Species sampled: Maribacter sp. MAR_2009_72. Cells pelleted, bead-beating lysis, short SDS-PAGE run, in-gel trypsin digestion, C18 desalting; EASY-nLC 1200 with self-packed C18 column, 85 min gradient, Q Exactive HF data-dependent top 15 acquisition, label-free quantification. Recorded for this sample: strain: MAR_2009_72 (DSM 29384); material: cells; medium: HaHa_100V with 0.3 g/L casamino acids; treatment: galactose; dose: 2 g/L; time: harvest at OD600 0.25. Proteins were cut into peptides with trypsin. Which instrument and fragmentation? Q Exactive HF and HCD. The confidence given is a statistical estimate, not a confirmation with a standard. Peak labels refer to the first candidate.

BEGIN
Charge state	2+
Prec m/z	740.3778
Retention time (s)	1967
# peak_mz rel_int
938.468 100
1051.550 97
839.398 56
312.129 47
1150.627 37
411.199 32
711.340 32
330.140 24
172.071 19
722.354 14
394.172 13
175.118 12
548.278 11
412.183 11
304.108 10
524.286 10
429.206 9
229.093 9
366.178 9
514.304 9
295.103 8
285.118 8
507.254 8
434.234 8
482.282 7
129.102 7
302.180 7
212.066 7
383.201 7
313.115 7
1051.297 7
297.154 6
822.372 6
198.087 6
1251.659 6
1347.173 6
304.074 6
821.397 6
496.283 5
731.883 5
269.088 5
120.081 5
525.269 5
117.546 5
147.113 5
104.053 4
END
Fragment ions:
y(1) +R	175.12
y(4) +TAS	434.23
y(5) +N	548.28
y(6) +Y	711.34
y(7) +Q	839.40
y(8) +V	938.47
y(9) +I	1051.55
y(10) +V	1150.63
y(11) +T	1251.66
b(2) +NG	172.07
b(3) +G	229.09
b(4) +T	330.14
b(5) +V	429.21
y(7)-17	822.37
b(3)-17	212.07
b(4)-18	312.13
b(4)-17	313.12
b(5)-18	411.20
b(5)-17	412.18
b(6)-18	524.29
b(6)-17	525.27
Putative IDs:
- NGGTVIVQYNTASR	99%
Elemental formula: C62H102N20O22 | Calculated monoisotopic mass: 1478.7478 Da | Share of listed intensity explained: 75% | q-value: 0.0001 | Precursor neutral mass: 1478.741 Da